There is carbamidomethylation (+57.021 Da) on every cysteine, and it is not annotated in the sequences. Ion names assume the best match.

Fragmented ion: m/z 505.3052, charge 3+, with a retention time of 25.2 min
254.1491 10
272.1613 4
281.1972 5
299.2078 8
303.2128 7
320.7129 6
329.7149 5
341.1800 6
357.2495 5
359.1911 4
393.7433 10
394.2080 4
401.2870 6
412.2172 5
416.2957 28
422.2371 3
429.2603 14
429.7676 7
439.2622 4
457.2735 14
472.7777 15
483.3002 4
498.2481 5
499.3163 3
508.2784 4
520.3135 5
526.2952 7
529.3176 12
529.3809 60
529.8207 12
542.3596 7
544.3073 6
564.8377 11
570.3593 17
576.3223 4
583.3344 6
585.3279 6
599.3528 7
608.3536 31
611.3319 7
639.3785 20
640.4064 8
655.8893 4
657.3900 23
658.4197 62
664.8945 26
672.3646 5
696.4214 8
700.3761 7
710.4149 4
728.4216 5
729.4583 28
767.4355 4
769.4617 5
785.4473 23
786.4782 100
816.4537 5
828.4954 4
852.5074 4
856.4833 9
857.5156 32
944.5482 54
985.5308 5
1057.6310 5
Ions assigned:
254.15 int LSA-H2O
272.16 int LSA
281.20 b3-H2O
299.21 b3
303.21 y2
320.71 y5-H2O++
329.71 y5++
359.19 int SALS
393.74 y7++
416.30 y3
429.26 y8++
439.26 b5-H2O
457.27 b5
472.78 y9++
520.31 y10-H2O++
529.32 y10++
529.38 y4
529.82 y10++ isotope
542.36 a6
564.84 y11++
570.36 b6
599.35 y12-H2O++
608.35 y12++
639.38 b7-H2O
640.41 y5-H2O
655.89 y13-H2O++
657.39 b7
658.42 y5
664.89 y13++
710.41 b8-H2O
728.42 b8
729.46 y6
767.44 b9-H2O
785.45 b9
786.48 y7
828.50 a10
856.48 b10
857.52 y8
944.55 y9
985.53 b11
1057.63 y10
Suggested sequence: GKLSALSAGAEIIRK [99%]
Molecular formula: C66H120N20O20
Precursor error: -3.3 ppm
Matched intensity: 85%
Bond coverage: 12 of 14
Precursor neutral mass: 1512.894 Da
Residues whose order the peaks leave open: G1-K2, R14-K15

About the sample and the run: Biological source: Flavobacterium sp. F52. Sample details: material: whole cells; medium: minimal A medium with glucose. enzyme=trypsin. Spectra were acquired on Orbitrap Fusion.